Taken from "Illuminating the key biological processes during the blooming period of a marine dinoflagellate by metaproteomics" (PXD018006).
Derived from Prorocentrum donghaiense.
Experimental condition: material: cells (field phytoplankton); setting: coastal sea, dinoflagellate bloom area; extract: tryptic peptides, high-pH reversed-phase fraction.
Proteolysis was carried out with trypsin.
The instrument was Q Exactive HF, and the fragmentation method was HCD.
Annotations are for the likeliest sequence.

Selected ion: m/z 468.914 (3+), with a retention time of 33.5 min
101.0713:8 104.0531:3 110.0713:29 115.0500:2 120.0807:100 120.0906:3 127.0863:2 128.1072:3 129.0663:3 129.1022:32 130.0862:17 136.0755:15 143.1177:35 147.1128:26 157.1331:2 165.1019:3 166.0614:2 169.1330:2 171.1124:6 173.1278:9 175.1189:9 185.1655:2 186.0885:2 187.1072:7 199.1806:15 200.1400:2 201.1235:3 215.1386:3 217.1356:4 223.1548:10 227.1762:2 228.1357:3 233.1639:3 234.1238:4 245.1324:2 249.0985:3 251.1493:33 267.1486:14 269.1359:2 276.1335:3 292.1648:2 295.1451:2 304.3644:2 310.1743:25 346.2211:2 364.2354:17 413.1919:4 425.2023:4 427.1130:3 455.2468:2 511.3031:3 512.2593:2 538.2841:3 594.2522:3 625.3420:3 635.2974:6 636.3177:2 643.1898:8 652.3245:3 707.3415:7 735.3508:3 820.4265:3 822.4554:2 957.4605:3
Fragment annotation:
147.1128: y1 +K
310.1743: y2 +Y
425.2023: y3 +D
538.2841: y4 +L
652.3245: y5 +N
251.1493: b2 +LH
364.2354: b3 +I
511.3031: b4 +F
625.3420: b6 +GG
129.1022: y1-H2O
130.0862: y1-NH3
292.1648: y2-H2O
635.2974: y5-NH3
346.2211: b3-H2O
223.1548: a2
115.0500: internal GG
186.0885: internal GQ
200.1400: internal NL-CO
228.1357: internal NL
101.0713: immonium Q
110.0713: immonium H
120.0807: immonium F
136.0755: immonium Y
ID: LHIFGGQNLDYK
Estimated probability: 99%
PTMs: none; Theoretical neutral mass: 1403.7197 Da; Share of listed intensity explained: 64%; Precursor neutral mass: 1403.720 Da